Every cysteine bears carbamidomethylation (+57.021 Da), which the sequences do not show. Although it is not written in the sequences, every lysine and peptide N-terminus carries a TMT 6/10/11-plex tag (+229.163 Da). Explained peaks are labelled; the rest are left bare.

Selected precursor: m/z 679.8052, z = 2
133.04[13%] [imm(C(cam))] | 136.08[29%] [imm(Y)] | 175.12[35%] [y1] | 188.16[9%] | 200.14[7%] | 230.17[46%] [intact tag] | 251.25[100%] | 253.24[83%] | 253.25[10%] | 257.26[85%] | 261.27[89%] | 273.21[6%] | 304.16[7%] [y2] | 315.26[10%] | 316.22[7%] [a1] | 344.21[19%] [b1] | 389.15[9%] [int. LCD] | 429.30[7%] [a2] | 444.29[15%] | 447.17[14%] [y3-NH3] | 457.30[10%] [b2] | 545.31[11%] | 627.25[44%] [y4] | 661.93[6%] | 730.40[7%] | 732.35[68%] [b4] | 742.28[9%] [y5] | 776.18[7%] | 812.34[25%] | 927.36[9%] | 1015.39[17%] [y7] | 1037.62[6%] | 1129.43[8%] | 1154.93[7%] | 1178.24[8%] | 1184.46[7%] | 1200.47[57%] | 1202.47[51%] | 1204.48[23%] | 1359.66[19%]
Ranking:
1. NLCDYCER: very high, 99%
Modified residues: only the fixed ones
Molecular formula: C52[13C]4H88N15[15N]O19S2
Calculated monoisotopic mass: 1357.5958 Da
Error: +0.1 ppm
Explained intensity: 33%
Backbone bonds with an ion: 6 of 7
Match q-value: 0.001
Observed mass: 1357.596 Da

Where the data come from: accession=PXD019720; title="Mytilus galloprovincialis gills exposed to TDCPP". The sample is from Mytilus galloprovincialis. The sample: run type: fraction series; material: gills; mixed conditions: control, solvent control (acetone) and TDCPP 10 µg/L at 7 and 28 days; extract: high pH reversed-phase peptide fraction; fraction: fraction 2. Cleaved with trypsin. Instrument: LTQ Orbitrap Elite.